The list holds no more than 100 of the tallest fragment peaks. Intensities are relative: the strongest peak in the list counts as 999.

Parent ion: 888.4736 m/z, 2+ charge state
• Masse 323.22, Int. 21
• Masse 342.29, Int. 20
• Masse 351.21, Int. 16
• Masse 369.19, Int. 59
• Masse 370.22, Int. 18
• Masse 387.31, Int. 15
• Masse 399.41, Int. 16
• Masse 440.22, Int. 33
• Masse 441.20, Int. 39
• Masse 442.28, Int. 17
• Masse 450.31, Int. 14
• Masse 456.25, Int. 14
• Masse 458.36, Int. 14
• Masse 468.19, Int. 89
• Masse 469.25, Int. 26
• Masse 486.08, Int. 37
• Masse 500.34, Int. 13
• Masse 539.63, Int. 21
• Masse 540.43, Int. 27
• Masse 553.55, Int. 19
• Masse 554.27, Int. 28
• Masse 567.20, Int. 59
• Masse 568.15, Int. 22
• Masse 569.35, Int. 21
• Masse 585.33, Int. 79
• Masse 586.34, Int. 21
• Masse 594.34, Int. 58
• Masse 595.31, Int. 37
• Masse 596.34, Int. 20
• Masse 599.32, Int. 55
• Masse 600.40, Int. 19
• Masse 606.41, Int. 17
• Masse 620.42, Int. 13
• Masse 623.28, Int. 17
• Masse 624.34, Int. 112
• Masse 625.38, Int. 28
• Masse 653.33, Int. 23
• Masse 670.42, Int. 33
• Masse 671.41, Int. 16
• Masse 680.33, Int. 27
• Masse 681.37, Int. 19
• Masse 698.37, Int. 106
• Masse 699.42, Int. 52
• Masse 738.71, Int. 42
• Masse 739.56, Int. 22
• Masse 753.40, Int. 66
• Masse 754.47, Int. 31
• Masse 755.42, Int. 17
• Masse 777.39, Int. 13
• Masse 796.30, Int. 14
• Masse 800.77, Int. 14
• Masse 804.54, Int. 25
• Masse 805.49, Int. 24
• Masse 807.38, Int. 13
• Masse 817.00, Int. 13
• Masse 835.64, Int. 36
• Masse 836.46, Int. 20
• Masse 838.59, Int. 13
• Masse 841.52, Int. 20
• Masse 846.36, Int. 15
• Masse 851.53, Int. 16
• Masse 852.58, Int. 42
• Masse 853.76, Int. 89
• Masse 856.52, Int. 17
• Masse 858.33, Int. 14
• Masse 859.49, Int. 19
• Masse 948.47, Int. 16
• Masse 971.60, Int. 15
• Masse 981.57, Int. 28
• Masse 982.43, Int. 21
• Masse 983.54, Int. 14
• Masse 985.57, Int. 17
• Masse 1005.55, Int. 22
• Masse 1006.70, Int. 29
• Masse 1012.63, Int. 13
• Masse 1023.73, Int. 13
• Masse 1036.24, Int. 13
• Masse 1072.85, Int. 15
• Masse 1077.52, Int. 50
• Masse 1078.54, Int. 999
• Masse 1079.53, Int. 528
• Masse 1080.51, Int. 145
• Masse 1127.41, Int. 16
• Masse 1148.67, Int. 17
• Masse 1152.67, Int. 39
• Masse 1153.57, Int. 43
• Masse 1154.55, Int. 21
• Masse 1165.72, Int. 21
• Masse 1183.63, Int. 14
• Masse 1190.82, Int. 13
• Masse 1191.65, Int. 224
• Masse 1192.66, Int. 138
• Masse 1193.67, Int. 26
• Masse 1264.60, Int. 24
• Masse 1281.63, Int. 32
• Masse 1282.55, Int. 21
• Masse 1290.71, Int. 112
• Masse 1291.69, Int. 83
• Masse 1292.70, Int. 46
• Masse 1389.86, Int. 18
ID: EGEAVVLPEVEPGLTAR(+10)
Posterior probability: 99%
Other contenders: none
Mods: a heavy SILAC label on R17
Chemical formula: C71[13C]6H128N16[15N]4O27
Calculated mass: 1774.9340 Da
Error: -0.8 ppm
Intensity explained: 64%
Bond coverage: 7 of 16
Source protein: Syndecan-1 (SDC1, P18827)
Species: Homo sapiens
Order taken from the database: E1-V5, P12-R17
Fragment ions:
  369.19 b4-H2O
  370.22 b4-H2O isotope
  468.19 b5-H2O
  469.25 b5-H2O isotope
  486.08 b5
  567.20 b6-H2O
  568.15 b6-H2O isotope
  585.33 b6
  586.34 b6 isotope
  624.34 y6
  625.38 y6 isotope
  670.42 a7
  680.33 b7-H2O
  698.37 b7
  699.42 b7 isotope
  753.40 y7
  754.47 y7 isotope
  852.58 y8
  981.57 y9
  982.43 y9 isotope
  1005.55 b10-H2O
  1078.54 y10
  1079.53 y10 isotope
  1152.67 b11
  1191.65 y11
  1192.66 y11 isotope
  1290.71 y12
  1291.69 y12 isotope

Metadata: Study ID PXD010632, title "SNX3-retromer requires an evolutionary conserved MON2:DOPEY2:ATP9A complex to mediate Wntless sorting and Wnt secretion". Taxonomy: Homo sapiens. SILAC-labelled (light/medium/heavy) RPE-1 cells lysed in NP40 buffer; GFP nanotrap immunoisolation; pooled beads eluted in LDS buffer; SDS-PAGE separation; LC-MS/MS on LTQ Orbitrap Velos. The sample: strain: RPE-1; material: cell lysate; extract: GFP nanotrap immunoprecipitation; silac channels: GFP (light), GFP-SNX3 (medium), GFP-SNX12 (heavy). Cleaved with trypsin. The instrument in this experiment was LTQ Orbitrap Velos; ions were fragmented by CID. Fragment tolerance: 0.5 m/z.